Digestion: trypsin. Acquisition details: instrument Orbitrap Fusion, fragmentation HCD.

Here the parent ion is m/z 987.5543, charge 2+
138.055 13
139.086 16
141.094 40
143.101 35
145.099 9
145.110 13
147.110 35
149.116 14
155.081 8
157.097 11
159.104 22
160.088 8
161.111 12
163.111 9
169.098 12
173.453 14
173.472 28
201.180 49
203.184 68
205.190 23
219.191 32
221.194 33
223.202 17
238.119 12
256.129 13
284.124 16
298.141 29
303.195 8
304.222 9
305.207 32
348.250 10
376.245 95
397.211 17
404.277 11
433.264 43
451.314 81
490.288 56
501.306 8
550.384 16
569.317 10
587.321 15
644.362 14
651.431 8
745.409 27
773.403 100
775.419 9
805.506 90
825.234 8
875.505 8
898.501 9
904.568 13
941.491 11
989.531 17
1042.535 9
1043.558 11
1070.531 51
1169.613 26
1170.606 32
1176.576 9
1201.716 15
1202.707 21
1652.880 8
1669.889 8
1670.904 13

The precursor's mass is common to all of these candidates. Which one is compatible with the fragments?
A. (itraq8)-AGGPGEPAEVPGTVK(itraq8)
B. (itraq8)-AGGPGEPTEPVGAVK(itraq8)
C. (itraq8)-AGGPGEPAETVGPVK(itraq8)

It is A, (itraq8)-AGGPGEPAEVPGTVK(itraq8).

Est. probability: 99%
Labelled peaks:
- 155.081: internal GP
- 238.119: internal PGT-H2O
- 256.129: internal PGT
- 284.124: internal PGE
- 348.250: a1
- 376.245: b1
- 433.264: b2
- 451.314: y1
- 490.288: b3
- 550.384: y2
- 644.362: b5
- 651.431: y3
- 745.409: a6
- 773.403: b6
- 805.506: y5
- 904.568: y6
- 941.491: b8
- 1042.535: a9
- 1070.531: b9
- 1169.613: b10
- 1170.606: b10 isotope
- 1201.716: y9